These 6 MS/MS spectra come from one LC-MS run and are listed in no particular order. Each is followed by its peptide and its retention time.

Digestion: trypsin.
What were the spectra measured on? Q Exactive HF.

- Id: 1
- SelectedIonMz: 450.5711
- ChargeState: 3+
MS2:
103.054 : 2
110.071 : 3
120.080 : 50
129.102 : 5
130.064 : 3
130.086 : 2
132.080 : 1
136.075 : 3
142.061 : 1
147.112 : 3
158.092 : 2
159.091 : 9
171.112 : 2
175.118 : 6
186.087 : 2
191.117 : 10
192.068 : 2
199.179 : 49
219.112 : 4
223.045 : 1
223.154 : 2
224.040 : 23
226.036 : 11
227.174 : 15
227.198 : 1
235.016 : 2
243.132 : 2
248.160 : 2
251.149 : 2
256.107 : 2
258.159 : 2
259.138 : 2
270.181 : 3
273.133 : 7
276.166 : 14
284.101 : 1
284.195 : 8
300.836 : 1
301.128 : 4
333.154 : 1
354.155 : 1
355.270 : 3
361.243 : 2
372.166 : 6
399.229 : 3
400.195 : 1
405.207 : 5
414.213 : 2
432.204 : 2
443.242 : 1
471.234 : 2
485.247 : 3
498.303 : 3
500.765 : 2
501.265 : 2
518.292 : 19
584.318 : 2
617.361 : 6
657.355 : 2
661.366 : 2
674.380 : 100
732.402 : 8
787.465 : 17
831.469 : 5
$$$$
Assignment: FANWVAYHITK [very strong]
Fragment matches: 110.071 imm. H; 120.080 imm. F; 129.102 y1-H2O; 130.086 y1-NH3; 136.075 imm. Y; 147.112 y1; 159.091 imm. W; 191.117 a2; 219.112 b2; 248.160 y2; 333.154 b3; 361.243 y3; 372.166 internal-ANW; 400.195 internal-NWV; 414.213 internal-YHI; 471.234 internal-ANWV; 485.247 internal-AYHI; 498.303 y4; 500.765 y8-NH3^2; 501.265 y8-NH3^2 iso1; 661.366 y5; 732.402 y6; 831.469 y7
RT: 37.8 min

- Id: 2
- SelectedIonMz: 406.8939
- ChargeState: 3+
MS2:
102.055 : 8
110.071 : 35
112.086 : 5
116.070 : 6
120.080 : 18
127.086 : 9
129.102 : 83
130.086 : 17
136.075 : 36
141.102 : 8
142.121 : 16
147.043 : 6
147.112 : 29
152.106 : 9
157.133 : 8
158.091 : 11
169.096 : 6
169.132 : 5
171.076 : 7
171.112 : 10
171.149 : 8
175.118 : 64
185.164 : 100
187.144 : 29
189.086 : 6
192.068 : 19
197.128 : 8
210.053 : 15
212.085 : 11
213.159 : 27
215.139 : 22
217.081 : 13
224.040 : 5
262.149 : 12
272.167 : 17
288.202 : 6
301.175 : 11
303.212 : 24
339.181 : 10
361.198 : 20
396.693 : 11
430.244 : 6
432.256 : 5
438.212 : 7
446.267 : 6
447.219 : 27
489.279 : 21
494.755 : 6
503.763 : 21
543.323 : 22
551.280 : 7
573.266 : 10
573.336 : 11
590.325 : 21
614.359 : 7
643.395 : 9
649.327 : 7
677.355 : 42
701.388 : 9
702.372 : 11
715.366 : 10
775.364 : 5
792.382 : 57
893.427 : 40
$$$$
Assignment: LVLTDSTGEKR [very strong]
Fragment matches: 102.055 imm. E; 112.086 imm. R-NH3; 158.091 y1-NH3; 171.076 internal-ST-H2O; 175.118 y1; 185.164 a2; 187.144 internal-LT-CO; 189.086 internal-ST; 197.128 internal-LT-H2O; 213.159 b2; 215.139 internal-LT; 217.081 internal-TD; 303.212 y2; 339.181 y6^2; 396.693 y7^2; 432.256 y3; 438.212 y8-H2O^2; 447.219 y8^2; 489.279 y4; 494.755 y9-H2O^2; 503.763 y9^2; 590.325 y5; 677.355 y6; 775.364 y7-NH3; 792.382 y7; 893.427 y8
RT: 21.7 min

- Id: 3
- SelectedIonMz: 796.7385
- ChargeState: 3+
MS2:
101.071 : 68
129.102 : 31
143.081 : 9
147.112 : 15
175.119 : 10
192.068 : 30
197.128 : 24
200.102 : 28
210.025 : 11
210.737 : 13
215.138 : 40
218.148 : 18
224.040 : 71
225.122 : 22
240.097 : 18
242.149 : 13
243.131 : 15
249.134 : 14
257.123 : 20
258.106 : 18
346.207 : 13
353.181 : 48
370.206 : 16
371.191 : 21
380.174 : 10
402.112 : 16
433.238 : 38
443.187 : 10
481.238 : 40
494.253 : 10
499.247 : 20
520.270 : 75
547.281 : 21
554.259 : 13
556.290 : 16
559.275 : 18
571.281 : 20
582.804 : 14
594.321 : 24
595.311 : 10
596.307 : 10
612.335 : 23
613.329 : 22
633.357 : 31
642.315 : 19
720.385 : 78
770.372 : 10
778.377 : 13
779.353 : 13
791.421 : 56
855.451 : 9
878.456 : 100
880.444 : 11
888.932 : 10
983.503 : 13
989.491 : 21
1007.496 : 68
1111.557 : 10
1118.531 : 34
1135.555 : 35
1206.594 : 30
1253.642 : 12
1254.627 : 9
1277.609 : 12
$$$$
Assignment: ELQQLKDQQAAQESASLSSQAK [very strong]
Fragment matches: 101.071 imm. Q; 129.102 y1-H2O; 143.081 internal-AA; 147.112 y1; 200.102 internal-QA; 215.138 a2; 218.148 y2; 225.122 b2-H2O; 240.097 internal-QE-H2O; 242.149 internal-LQ; 243.131 b2; 257.123 internal-QQ; 258.106 internal-QE; 346.207 y3; 353.181 b3-H2O; 370.206 internal-LQQ; 371.191 b3; 433.238 y4; 443.187 internal-DQQA; 481.238 b4-H2O; 499.247 b4; 520.270 y5; 547.281 b9-H2O^2; 556.290 b9^2; 559.275 y11-H2O^2; 582.804 b10-H2O^2; 594.321 b5-H2O; 595.311 b5-NH3; 612.335 b5; 633.357 y6; 720.385 y7; 791.421 y8; 855.451 b7; 878.456 y9; 888.932 y17^2; 983.503 b8; 989.491 y10-H2O; 1007.496 y10; 1111.557 b9; 1118.531 y11-NH3; 1135.555 y11; 1206.594 y12; 1253.642 b11; 1277.609 y13
RT: 27.8 min

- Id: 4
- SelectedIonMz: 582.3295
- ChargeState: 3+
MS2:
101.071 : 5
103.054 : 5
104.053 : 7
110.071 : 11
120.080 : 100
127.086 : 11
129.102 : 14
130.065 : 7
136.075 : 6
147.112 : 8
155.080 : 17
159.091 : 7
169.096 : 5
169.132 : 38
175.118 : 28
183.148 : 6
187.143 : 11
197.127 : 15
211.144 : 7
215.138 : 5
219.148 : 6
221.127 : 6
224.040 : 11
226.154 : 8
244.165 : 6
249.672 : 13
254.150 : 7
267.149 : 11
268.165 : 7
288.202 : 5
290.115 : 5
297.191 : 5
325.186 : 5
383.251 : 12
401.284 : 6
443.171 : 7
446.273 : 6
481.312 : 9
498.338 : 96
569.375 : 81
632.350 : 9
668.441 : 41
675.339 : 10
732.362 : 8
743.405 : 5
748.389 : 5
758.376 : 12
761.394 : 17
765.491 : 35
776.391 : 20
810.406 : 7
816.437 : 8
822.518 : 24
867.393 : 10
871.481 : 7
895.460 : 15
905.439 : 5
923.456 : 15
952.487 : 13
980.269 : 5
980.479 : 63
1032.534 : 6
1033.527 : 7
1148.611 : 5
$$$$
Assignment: IFREETFGPVAPLIR [very strong]
Fragment matches: 120.080 imm. F; 127.086 internal-GP-CO; 155.080 internal-GP; 169.096 internal-AP; 169.132 internal-PV-CO; 175.118 y1; 183.148 internal-PL-CO; 197.127 internal-PV; 211.144 internal-PL; 249.672 y4^2; 254.150 internal-GPV; 268.165 internal-PVA; 288.202 y2; 325.186 internal-GPVA; 383.251 y7^2; 401.284 y3; 481.312 y4-NH3; 498.338 y4; 569.375 y5; 668.441 y6; 675.339 b5; 758.376 b6-H2O; 765.491 y7; 776.391 b6; 816.437 y14^2; 822.518 y8; 895.460 a7; 905.439 b7-H2O; 923.456 b7; 952.487 a8; 980.479 b8
RT: 44.1 min

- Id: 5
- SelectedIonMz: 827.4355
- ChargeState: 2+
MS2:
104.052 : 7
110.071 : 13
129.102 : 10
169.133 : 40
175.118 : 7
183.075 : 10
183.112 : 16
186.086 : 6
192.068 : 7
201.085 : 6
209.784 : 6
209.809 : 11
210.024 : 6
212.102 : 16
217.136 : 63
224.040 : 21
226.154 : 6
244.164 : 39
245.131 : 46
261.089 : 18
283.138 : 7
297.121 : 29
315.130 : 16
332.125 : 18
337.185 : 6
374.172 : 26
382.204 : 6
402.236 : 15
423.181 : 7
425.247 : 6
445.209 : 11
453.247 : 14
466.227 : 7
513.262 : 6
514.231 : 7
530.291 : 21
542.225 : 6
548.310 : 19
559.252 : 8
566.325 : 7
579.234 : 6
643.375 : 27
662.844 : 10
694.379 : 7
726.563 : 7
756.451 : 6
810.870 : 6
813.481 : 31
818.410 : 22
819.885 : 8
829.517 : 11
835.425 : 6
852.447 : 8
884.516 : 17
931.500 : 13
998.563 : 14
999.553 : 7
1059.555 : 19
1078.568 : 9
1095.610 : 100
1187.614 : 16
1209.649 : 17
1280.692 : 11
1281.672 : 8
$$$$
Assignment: LMEANPNAGIIQSAPK [very strong]
Fragment matches: 104.052 imm. M; 129.102 y1-H2O; 183.075 internal-EA-H2O; 186.086 internal-AN; 201.085 internal-EA; 212.102 internal-NP; 217.136 a2; 226.154 y2-H2O; 244.164 y2; 245.131 b2; 261.089 internal-ME; 283.138 internal-ANP; 315.130 internal-EAN; 332.125 internal-MEA; 374.172 b3; 402.236 y4; 445.209 b4; 453.247 internal-PNAGI; 513.262 y5-NH3; 530.291 y5; 542.225 b5-NH3; 548.310 y11^2; 559.252 b5; 566.325 internal-PNAGII; 643.375 y6; 756.451 y7; 813.481 y8; 884.516 y9; 998.563 y10; 1095.610 y11; 1209.649 y12; 1280.692 y13
RT: 33.2 min

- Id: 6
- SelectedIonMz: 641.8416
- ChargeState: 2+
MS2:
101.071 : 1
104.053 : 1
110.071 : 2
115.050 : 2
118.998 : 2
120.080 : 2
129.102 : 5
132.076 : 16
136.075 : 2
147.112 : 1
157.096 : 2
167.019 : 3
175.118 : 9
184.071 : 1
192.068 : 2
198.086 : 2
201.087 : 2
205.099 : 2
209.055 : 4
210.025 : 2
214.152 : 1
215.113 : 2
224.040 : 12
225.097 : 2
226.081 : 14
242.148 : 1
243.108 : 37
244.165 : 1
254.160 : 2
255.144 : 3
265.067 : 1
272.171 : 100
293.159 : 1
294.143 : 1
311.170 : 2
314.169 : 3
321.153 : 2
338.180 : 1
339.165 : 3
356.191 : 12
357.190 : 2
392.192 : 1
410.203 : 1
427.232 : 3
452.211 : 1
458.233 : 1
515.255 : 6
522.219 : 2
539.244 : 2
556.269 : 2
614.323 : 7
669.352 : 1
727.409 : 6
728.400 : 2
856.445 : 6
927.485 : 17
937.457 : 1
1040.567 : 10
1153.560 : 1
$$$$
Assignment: NQIAELVGADPR [very strong]
Fragment matches: 101.071 imm. Q; 129.102 internal-VG-CO; 157.096 internal-VG; 175.118 y1; 201.087 internal-AE; 214.152 internal-QI-CO; 215.113 a2; 225.097 b2-H2O; 226.081 b2-NH3; 242.148 internal-QI; 243.108 b2; 254.160 y2-H2O; 255.144 y2-NH3; 272.171 y2; 314.169 internal-IAE; 338.180 b3-H2O; 339.165 b3-NH3; 356.191 b3; 410.203 b4-NH3; 427.232 b4; 458.233 y4; 515.255 y5; 539.244 b5-NH3; 556.269 b5; 614.323 y6; 669.352 b6; 727.409 y7; 856.445 y8; 927.485 y9; 1040.567 y10
RT: 37.2 min